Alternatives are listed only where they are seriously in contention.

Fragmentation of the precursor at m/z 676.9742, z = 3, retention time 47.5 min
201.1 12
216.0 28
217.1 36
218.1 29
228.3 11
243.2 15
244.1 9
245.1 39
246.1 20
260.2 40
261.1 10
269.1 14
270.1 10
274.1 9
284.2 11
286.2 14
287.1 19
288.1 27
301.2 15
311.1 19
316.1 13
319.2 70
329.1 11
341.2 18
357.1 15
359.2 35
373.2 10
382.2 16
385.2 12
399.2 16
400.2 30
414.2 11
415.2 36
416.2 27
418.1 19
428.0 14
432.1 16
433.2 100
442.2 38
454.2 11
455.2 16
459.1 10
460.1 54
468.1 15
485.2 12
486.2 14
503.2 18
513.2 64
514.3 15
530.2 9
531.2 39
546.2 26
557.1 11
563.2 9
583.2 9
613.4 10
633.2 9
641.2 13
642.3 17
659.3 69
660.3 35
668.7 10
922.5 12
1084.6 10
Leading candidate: TWC[+57.0215]LGNEMDGPWQIGHK
Estimated confidence: 90%
Next best: none in contention
Modifications: carbamidomethylation on C3
Precursor error: +1.3 ppm
Matched intensity: 16%
Cleavages seen: 5 of 16
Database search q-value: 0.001
Protein's organism: Bacillus subtilis
Observed mass: 2027.901 Da
Peak assignments: 260.2 is a(2), 284.2 is y(2), 288.1 is b(2), 341.2 is y(3), 433.2 is y(11) 3+ or y(7) 2+, 454.2 is y(4), 922.5 is y(8)

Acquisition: The sample originates from Bacillus subtilis subsp. subtilis NCIB 3610 = ATCC 6051 = DSM 10. Sample details: strain: NCIB 3610; material: pellicle biofilm cells; time: 28 h. Protease for the digest: trypsin. Fragmentation = HCD. MS2 resolution: low (0.5 m/z tolerance).